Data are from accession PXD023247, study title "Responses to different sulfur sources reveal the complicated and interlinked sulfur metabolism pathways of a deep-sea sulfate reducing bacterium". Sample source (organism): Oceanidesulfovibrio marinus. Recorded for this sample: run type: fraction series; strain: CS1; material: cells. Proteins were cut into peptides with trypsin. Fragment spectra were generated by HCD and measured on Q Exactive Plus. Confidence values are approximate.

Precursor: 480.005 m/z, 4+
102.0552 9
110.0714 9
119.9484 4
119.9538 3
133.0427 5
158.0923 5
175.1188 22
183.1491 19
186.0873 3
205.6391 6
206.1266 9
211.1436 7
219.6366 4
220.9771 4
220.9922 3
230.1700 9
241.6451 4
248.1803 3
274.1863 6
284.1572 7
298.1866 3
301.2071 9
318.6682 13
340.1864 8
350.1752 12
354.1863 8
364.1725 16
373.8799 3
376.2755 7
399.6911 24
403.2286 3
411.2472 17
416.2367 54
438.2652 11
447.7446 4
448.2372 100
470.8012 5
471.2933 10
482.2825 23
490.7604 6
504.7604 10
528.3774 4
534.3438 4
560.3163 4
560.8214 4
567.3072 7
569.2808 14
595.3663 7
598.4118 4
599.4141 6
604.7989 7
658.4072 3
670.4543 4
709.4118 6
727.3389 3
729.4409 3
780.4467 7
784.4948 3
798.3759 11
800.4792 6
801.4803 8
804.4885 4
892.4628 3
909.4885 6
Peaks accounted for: 399.6911 [b5++]; 482.2825 [y4+]; 175.1188 [y1+]; 183.1491 [int. PI-CO]; 411.2472 [y3+]; 364.1725 [b4++]; 569.2808 [b8++]; 798.3759 [b5+]; 438.2652 [b2+]; 504.7604 [b7++]; 230.1700 [tag ion]; 110.0714 [imm H]; 301.2071 [b1+]; 102.0552 [imm E]; 206.1266 [y3++]; 340.1864 [int. PIE]; 567.3072 [b3+]; 604.7989 [b9++]; 780.4467 [y7+]; 284.1572 [b3++]; 595.3663 [y5+]; 211.1436 [int. PI]; 909.4885 [y8+]; 274.1863 [y2+]; 709.4118 [y6+]; 133.0427 [imm C(cam)]; 158.0923 [y1-NH3+]; 219.6366 [b2++]; 560.8214 [y10++ 13C]; 560.3163 [y10++]; 241.6451 [y4++]; 373.8799 [y10+++]; 298.1866 [y5++]; 727.3389 [b4+]; 892.4628 [y8-NH3+]; 186.0873 [int. AN]
First choice: (+229.16)-AHEC(+57.02)APIEANLAHVR (confidence 0.99)
Modifications: a TMT 6/10/11-plex tag on the N-terminus and carbamidomethylation on C4; Elemental formula: C79[13C]4H134N25[15N]O24S; Backbone bonds with an ion: 13 of 14; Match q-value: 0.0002; Protein: Pyridoxal phosphate homeostasis protein (DQK91_04255, A0A6P1ZJX2); Residues: 2-16; Organism: Oceanidesulfovibrio marinus; Stretches of unproven order: P6-I7